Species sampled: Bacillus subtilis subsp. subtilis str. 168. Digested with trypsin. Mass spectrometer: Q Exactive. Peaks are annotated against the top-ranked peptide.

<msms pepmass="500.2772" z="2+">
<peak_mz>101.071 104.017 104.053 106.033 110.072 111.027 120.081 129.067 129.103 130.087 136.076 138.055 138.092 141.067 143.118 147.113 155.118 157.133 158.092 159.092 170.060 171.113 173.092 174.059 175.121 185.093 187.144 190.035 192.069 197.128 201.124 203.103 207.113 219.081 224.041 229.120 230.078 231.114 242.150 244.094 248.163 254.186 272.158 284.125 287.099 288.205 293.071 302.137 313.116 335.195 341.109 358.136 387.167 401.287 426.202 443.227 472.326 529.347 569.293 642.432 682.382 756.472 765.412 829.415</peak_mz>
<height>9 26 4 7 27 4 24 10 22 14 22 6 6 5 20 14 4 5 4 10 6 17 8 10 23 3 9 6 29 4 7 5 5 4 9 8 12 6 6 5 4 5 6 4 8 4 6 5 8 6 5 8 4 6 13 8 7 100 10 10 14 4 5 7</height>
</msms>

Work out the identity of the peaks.
175.121 (y1+), 288.205 (y2+), 401.287 (y3+), 472.326 (y4+), 529.347 (y5+), 642.432 (y6+), 756.472 (y7+), 129.067 (b2+), 244.094 (b3+), 358.136 (b4+), 158.092 (y1-NH3+), 341.109 (b4-NH3+), 101.071 (a2+), 242.150 (int(IGA)), 287.099 (int(GDN))

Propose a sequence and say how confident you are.
AGDNIGALLR
ID confidence: 0.90

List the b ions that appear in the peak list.
b2, b3 and b4.